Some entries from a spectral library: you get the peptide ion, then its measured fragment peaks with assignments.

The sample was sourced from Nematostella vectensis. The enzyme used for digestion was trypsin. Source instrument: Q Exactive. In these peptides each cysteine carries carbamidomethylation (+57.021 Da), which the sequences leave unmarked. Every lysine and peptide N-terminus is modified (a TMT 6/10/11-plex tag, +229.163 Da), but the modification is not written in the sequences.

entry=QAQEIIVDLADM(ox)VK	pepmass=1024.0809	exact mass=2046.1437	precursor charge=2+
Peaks
"110.071","7.9"
"120.081","8.4"
"133.060","3.4"
"136.075","6.7"
"140.047","5.5"
"155.070","6.6"
"169.097","5.7"
"175.119","5.7"
"176.159","10.5"
"187.143","4.1"
"200.102","2.3"
"215.138","4.4"
"225.123","2.3"
"229.117","2.8"
"230.169","48.7" cleaved tag
"243.133","4.1"
"252.133","7.9"
"270.144","6.0"
"273.211","4.2"
"301.242","3.9"
"330.233","10.5" a1
"343.253","2.6"
"358.227","23.5" b1
"376.274","34.4" y1
"384.210","2.4"
"401.269","3.0" a2
"429.264","10.4" b2
"475.342","6.6" y2
"515.281","3.4"
"557.323","10.9" b3
"558.378","21.7" y3-CH4SO
"569.221","2.6"
"587.227","2.4"
"622.378","6.8" y3
"658.369","5.1" a4
"671.390","2.6"
"673.406","5.9" y4-CH4SO
"686.365","25.9" b4
"744.442","4.1" y5-CH4SO
"746.442","4.8"
"771.453","3.7" a5
"799.449","20.3" b5
"813.460","4.3"
"857.527","8.7" y6-CH4SO
"912.531","16.1" b6
"972.552","5.5" y7-CH4SO
"975.548","4.4"
"992.074","6.1" p-CH4SO^2
"1011.597","6.9" b7
"1017.062","3.7"
"1071.614","4.0" y8-CH4SO
"1126.626","12.1" b8
"1165.632","3.5"
"1184.697","4.9" y9-CH4SO
"1229.630","2.8"
"1239.702","3.9" b9
"1425.763","3.7" b11
"1426.775","10.6"
"1626.918","5.3"
"1825.998","4.9"
"1827.018","12.2"
"1890.987","4.6"
"1966.142","6.1"
"1984.148","100.0"
Certainty: 0.99

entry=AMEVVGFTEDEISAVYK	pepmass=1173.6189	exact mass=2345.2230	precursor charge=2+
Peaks
"110.071","5.0"
"120.081","6.8" immonium F
"158.136","2.9"
"175.118","7.2"
"176.159","12.5"
"188.159","12.2"
"230.169","89.8" cleaved tag
"245.076","3.7" internal ED
"273.211","16.4" a1
"288.203","3.1"
"301.206","45.1" b1
"346.123","3.1" internal TED
"376.275","58.5" y1
"382.210","3.1"
"400.274","4.7"
"404.252","7.5" a2
"417.245","3.5"
"432.246","24.0" b2
"533.294","16.6" a3
"539.337","58.2" y2
"547.344","3.1"
"561.288","100.0" b3
"607.290","2.9"
"632.361","18.1" a4
"638.405","21.4" y3
"659.361","3.0"
"660.356","78.0" b4
"679.257","2.9"
"709.443","14.4" y4
"731.429","7.6" a5
"759.424","50.6" b5
"796.474","27.9" y5
"816.446","24.7" b6
"909.557","9.3" y6
"935.515","7.4" a7
"963.513","15.8" b7
"1003.566","2.7"
"1020.588","3.2" y7-H2O
"1038.599","12.2" y7
"1064.562","4.2" b8
"1153.632","6.1" y8
"1184.650","2.8"
"1193.608","5.8" b9
"1282.661","4.4" y9
"1308.630","11.1" b10
"1383.718","7.1" y10
"1410.672","2.8"
"1437.674","9.6" b11
"1530.785","6.3" y11
"1550.754","3.4" b12
"1551.754","8.2"
"1587.803","12.7" y12
"1638.797","5.5"
"1669.853","3.2" y13-NH3
"1686.871","6.6" y13
"1691.813","5.7"
"1709.810","4.2"
"1786.941","6.0"
"1808.896","7.2"
"1945.080","12.6"
"2047.013","3.1"
"2189.106","6.3"
"2190.094","14.3"
"2329.213","12.1"
Certainty: 0.99

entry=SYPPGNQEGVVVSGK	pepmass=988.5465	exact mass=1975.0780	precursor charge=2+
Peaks
"101.071","5.5" immonium Q
"115.087","9.3"
"136.075","4.7" immonium Y
"138.055","10.1"
"140.047","31.1"
"155.081","4.8"
"158.136","7.7"
"164.046","5.5"
"168.065","8.4"
"175.118","8.3"
"176.159","21.2"
"188.159","9.2"
"204.086","7.7"
"226.118","6.5"
"230.169","87.4" cleaved tag
"266.078","5.6"
"287.191","4.1"
"289.093","4.3"
"289.206","6.4" a1
"307.104","8.2"
"317.201","37.0" b1
"325.114","6.7"
"330.232","4.1"
"355.192","3.7"
"358.227","9.0"
"369.209","6.0"
"376.275","16.5" y1
"402.218","11.8"
"433.295","12.7" y2
"452.269","21.0" a2
"462.254","4.9" b2-H2O
"471.312","5.5"
"480.264","56.6" b2
"494.233","3.7" internal PPGNQ
"507.314","7.1"
"520.328","27.1" y3
"554.278","3.8"
"572.286","13.1"
"577.316","3.8" b3
"599.369","5.6"
"619.396","17.3" y4
"623.277","3.8" internal PPGNQE
"643.848","5.2"
"700.890","10.1"
"718.465","16.3" y5
"748.913","25.1" y13^2
"779.363","6.2"
"814.455","3.7"
"874.554","11.3" y7
"878.430","5.5"
"885.494","4.1"
"941.018","4.2"
"1003.587","5.3" y8
"1092.528","4.2"
"1259.615","5.9"
"1339.681","4.4" b11-H2O
"1358.680","4.4"
"1399.755","6.2"
"1400.771","14.0"
"1457.749","4.4"
"1496.826","11.2" y13
"1497.824","100.0"
"1818.947","8.8"
"1959.044","4.7"
Certainty: 0.99

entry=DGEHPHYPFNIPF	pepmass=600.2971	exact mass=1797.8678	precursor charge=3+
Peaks
"110.071","26.6" immonium H
"120.081","10.7" immonium F
"136.075","37.6" immonium Y
"156.076","10.2"
"159.091","3.5"
"166.086","2.8" y1
"173.128","4.4"
"175.118","4.8"
"197.200","3.5"
"207.124","10.1" internal HP-CO
"217.133","6.0"
"230.169","9.6" cleaved tag
"235.118","15.9" internal HP
"238.191","14.0"
"245.128","8.1" y2-H2O
"248.180","3.3"
"263.138","100.0" y2
"263.153","3.6"
"266.185","8.6"
"322.211","3.0"
"334.662","6.3" b4^2
"344.211","5.5"
"349.222","6.8"
"359.170","17.3" internal PFN
"367.231","3.0"
"376.275","14.3"
"383.188","3.7" b5^2
"398.181","2.8" internal PHY
"418.243","14.4"
"427.876","2.8"
"436.254","5.6"
"451.688","2.8"
"465.852","3.7"
"472.254","3.9" y4-H2O
"485.741","4.3"
"487.305","3.4"
"504.332","16.0"
"507.275","5.7"
"522.234","4.3" internal YPFN
"531.261","11.9" b3
"532.745","2.7"
"578.628","3.9"
"581.775","3.7" b8^2
"588.723","2.9"
"615.364","3.8"
"621.303","2.9"
"622.301","25.7"
"633.375","19.7"
"640.323","9.4" a4
"645.264","3.8"
"655.310","8.3" b9^2
"668.319","31.2" b4
"693.336","5.5"
"694.780","2.8"
"698.331","4.3"
"703.782","7.1"
"746.457","5.2"
"833.492","8.4"
"874.435","44.6" a6
"902.429","54.1" b6
"1037.489","6.4"
"1037.498","24.4" a7
"1065.492","28.4" b7
"1423.653","12.1" b10
Certainty: 0.99

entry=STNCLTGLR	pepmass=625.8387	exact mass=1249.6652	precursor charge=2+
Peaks
"101.071","3.4"
"102.055","3.4"
"110.071","24.5"
"112.087","12.0" immonium R-NH3
"115.086","5.2"
"116.070","6.7"
"133.043","10.7" immonium C(cam)
"136.075","7.5"
"140.046","18.1"
"143.117","6.4"
"158.092","20.0" y1-NH3
"158.135","3.6"
"168.065","3.3"
"171.112","4.7"
"175.119","74.2" y1
"176.159","11.7"
"188.159","10.9"
"230.169","66.0" cleaved tag
"248.179","7.3"
"266.649","3.6"
"271.175","4.6" y2-NH3
"275.162","8.5"
"287.190","3.3"
"289.205","7.2" a1
"301.159","4.4"
"317.201","11.6" b1
"328.197","10.6" y3-NH3
"345.222","5.7" y3
"346.664","8.7"
"357.702","4.2"
"376.274","8.5"
"418.248","5.2" b2
"429.244","6.8" y4-NH3
"436.212","4.0"
"444.724","4.1"
"446.271","8.9" y4
"453.730","6.3"
"489.267","7.1"
"532.290","13.3" b3
"559.354","4.6" y5
"580.332","6.2"
"601.311","3.4"
"603.824","21.8"
"607.826","5.0"
"664.327","7.4" a4
"692.321","22.0" b4
"719.382","5.7" y6
"777.408","7.4" a5
"805.402","12.1" b5
"833.424","6.7" y7
"890.446","3.6"
"906.449","14.8" b6
"919.443","5.7"
"934.472","10.0" y8
"963.472","26.6" b7
"1002.530","3.4"
"1021.506","16.1"
"1048.551","5.5"
"1049.512","6.5"
"1074.535","4.9"
"1076.556","9.1" b8
"1092.544","48.2"
"1093.540","100.0"
"1232.658","14.6"
Certainty: 0.99